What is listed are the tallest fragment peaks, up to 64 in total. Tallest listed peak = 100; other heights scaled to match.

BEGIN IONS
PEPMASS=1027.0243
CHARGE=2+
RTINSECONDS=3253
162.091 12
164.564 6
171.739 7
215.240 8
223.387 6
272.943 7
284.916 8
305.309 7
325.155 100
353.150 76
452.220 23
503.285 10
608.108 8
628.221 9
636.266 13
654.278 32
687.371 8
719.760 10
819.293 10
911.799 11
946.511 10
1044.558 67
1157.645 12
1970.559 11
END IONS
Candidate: [Delta:H(2)C(2)]-YYVSDLEIPLTTEGLADK - tentative, 40%
Neutral mass: 2052.034 Da
Assignments:
503.285: y5
1044.558: y10
1157.645: y11
353.150: b2
452.220: b3
654.278: b5
636.266: b5-H2O
162.091: a1
325.155: a2

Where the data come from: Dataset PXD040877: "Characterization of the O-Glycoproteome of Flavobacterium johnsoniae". Sample source (organism): Flavobacterium johnsoniae UW101. Sample details: strain: UW101; extract: SDS-PAGE gel bands, trypsin digest. The sample was digested using trypsin. Instrument | Orbitrap Fusion Lumos.